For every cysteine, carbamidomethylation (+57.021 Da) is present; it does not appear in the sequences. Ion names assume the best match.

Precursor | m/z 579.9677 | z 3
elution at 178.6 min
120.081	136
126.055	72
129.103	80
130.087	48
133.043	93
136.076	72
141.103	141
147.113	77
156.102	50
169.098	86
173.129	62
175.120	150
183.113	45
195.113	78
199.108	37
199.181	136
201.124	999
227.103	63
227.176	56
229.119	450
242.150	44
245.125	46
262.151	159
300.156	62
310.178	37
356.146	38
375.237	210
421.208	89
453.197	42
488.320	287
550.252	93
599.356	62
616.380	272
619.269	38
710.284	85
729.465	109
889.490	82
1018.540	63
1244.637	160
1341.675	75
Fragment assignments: 175.120 [y1 +R], 262.151 [y2 +S], 375.237 [y3 +L], 488.320 [y4 +L], 616.380 [y5 +Q], 729.465 [y6 +L], 889.490 [y7 +C], 1018.540 [y8 +E], 1244.637 [y10 +PE], 1341.675 [y11 +P], 229.119 [b2 +DI], 300.156 [b3 +A], 245.125 [y2-NH3], 599.356 [y5-NH3], 201.124 [a2], 141.103 [int AP-CO], 169.098 [int AP], 195.113 [int PP], 199.108 [int PE-CO], 199.181 [int LL-CO], 227.103 [int PE], 227.176 [int LL], 242.150 [int LQ], 356.146 [int PEE], 421.208 [int PPPE], 453.197 [int PPEE], 550.252 [int PPPEE], 710.284 [int PPPEEC], 133.043 [imm. C(cam)]
Plausible peptides:
1) DIAPPPEECLQLLSR: high, 99%
PTMs: only the fixed ones
Chemical formula: C75H124N20O25S
Calculated monoisotopic mass: 1736.8767 Da
Share of listed intensity explained: 86%
Stretches of unproven order: D1-I2, P6-E7

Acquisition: Sample: Homo sapiens. Proteins were subjected to digestion with trypsin. Precursor fragmentation: HCD.